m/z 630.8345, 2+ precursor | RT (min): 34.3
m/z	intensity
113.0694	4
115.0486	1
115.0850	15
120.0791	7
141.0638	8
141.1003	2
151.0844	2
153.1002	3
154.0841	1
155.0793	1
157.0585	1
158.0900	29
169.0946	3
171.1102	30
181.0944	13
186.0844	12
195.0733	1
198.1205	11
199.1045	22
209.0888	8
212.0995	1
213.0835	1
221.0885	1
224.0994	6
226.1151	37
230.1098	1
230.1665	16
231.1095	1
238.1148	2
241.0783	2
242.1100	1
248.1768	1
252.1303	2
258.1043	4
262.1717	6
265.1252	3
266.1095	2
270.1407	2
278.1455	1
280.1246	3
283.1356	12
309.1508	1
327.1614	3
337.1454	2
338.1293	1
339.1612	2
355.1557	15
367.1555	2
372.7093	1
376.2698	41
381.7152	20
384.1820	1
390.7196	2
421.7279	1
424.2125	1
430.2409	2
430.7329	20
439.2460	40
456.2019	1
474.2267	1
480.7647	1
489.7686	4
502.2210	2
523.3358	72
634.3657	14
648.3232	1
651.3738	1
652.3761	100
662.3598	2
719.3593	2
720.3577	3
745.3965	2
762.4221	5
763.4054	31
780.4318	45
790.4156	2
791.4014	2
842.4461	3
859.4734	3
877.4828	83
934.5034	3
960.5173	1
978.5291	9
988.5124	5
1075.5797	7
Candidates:
1) NAPTPQEFK(tmt), 99%
Formula: C54[13C]4H90N13[15N]O17
Explained intensity: 88%
Order taken from the database: N1-A2
Identified fragments: {"120.0791": "Imm-F", "141.1003": "internal AP-CO", "158.0900": "a(2)", "169.0946": "internal AP", "171.1102": "internal PT-CO", "181.0944": "internal PT-H2O", "186.0844": "b(2)", "198.1205": "internal PQ-CO", "199.1045": "internal PT", "226.1151": "internal PQ", "230.1098": "internal QE-CO", "230.1665": "whole tag", "252.1303": "internal APT-H2O", "258.1043": "internal QE", "265.1252": "b(3)-H2O", "266.1095": "b(3)-NH3", "270.1407": "internal APT", "283.1356": "b(3)", "309.1508": "internal TPQ-H2O", "327.1614": "internal TPQ", "337.1454": "internal PQE-H2O", "355.1557": "internal PQE", "367.1555": "b(4)-NH3", "376.2698": "y(1)", "381.7152": "y(4)-H2O 2+", "384.1820": "b(4)", "390.7196": "y(4) 2+", "424.2125": "internal PTPQ", "430.2409": "y(5)-H2O 2+", "430.7329": "y(5)-NH3 2+", "439.2460": "y(5) 2+", "456.2019": "internal TPQE", "480.7647": "y(6)-H2O 2+", "489.7686": "y(6) 2+", "502.2210": "internal PQEF", "523.3358": "y(2)", "634.3657": "y(3)-H2O", "652.3761": "y(3)", "762.4221": "y(4)-H2O", "763.4054": "y(4)-NH3", "780.4318": "y(4)", "859.4734": "y(5)-H2O", "877.4828": "y(5)", "960.5173": "y(6)-H2O", "978.5291": "y(6)", "1075.5797": "y(7)"}

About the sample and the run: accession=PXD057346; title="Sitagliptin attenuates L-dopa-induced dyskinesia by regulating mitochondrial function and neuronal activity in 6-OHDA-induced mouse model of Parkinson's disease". Sample source (organism): Mus musculus. Recorded for this sample: run type: fraction series; material: striatum; mixed conditions: vehicle + L-dopa and sitagliptin + L-dopa; fraction: fraction 01. Proteolytic enzyme: trypsin. Spectra were recorded on Orbitrap Exploris 240 using HCD fragmentation.